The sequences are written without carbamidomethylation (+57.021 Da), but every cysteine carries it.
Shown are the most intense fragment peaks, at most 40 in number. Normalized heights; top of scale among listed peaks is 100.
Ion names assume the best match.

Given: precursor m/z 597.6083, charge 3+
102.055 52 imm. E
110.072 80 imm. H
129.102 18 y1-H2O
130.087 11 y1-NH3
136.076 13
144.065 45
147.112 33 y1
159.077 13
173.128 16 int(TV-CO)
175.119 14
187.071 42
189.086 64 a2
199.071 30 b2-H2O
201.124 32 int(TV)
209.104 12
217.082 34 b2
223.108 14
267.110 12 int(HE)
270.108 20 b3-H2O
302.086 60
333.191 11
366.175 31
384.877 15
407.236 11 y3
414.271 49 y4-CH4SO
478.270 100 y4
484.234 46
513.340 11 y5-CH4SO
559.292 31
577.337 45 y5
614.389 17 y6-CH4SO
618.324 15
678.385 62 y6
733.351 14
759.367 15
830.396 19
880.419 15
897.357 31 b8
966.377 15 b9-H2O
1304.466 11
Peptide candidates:
- DTAIHEDDSETVAM(+15.99)IK 0.90
Elemental formula: C73H119N19O31S; Monoisotopic mass: 1789.8040 Da; Error: -0.5 ppm; Explained intensity: 63%; Backbone bonds with an ion: 7 of 15; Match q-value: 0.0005; Order not shown by the fragments: D1-T2, A3-D8, S9-E10, M14-I15

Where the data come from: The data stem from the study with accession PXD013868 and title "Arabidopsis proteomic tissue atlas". The sample comes from Arabidopsis thaliana. Sample details: strain: Columbia-0; genotype: wild type. Digestion of the proteins employed trypsin. The instrument in this experiment was Q Exactive HF; ions were fragmented by HCD.